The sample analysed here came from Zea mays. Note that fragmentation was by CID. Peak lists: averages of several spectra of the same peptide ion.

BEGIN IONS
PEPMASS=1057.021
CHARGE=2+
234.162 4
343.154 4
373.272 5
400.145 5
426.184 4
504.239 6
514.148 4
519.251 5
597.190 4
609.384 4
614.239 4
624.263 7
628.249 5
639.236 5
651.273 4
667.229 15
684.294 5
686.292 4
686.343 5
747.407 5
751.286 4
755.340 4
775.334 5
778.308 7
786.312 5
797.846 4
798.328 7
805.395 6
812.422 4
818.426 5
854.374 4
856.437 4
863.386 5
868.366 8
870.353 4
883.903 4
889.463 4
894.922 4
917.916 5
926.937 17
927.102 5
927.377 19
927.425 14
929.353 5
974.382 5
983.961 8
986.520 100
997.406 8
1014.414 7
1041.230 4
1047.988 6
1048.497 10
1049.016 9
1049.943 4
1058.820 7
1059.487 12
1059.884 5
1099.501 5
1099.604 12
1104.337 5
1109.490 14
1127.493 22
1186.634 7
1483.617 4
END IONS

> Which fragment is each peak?
- y3 +LLK, 373.272
- y6 +DC(+57.02)V, 747.407
- y7 +A, 818.426
- y8 +A, 889.463
- y9 +P, 986.520
- y10 +I, 1099.604
- y11 +S, 1186.634
- y14 2+ +M(+15.99)FE, 805.395
- y17 2+ +AGD, 926.937
- b5, 504.239
- b6 +M(+15.99), 651.273
- b7 +F, 798.328
- b8 +E, 927.377
- b9 +S, 1014.414
- b10 +I, 1127.493
- y15-NH3 2+, 854.374
- y17-CH4SO 2+, 894.922
- y17-H2O 2+, 917.916
- b8-CH4SO, 863.386
- b10-H2O, 1109.490
- a10, 1099.501
- precursor-H2O 2+, 1047.988
- precursor-NH3 2+, 1048.497
- y17 2+ isotope, 927.425

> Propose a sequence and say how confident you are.
#1 FIAGDM(+15.99)FESIPAADC(+57.02)VLLK | 0.99

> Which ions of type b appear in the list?
b5, b6, b7, b8, b9 and b10.